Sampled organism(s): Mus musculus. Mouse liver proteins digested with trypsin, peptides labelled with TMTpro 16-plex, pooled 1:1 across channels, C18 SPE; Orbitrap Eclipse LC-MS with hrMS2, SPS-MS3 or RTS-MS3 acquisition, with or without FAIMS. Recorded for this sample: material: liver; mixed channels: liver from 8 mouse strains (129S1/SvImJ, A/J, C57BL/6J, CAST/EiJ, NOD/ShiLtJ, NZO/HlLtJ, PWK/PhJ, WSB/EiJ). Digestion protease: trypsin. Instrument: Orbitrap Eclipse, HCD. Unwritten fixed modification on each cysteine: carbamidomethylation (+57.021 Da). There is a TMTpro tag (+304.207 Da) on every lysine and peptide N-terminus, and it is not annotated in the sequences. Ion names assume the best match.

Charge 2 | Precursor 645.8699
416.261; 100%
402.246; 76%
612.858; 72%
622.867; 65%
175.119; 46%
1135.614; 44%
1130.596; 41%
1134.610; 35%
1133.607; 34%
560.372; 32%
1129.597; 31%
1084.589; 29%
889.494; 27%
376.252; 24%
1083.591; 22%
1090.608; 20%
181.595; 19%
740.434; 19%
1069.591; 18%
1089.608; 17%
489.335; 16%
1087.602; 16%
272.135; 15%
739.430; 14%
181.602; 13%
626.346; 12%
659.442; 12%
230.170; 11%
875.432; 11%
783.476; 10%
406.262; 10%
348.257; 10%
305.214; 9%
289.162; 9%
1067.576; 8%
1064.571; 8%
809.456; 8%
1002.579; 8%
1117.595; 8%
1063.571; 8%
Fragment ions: y1 (175.119), y2-NH3 (272.135), y2 (289.162), cleaved tag (305.214), a1 (348.257), b1 (376.252), y3 (402.246), b2 (489.335), b3 (560.372), b4 (659.442), b6 (889.494), b7 (1002.579)
Best candidate: ALAVS[Formyl]DLNR
P(correct): 90%
Competing matches: nothing close
Calculated monoisotopic mass: 1289.7264 Da | Precursor error: -0.9 ppm | Matched intensity: 29% | Cleavages seen: 7 of 8 | Stretches of unproven order: S5-D6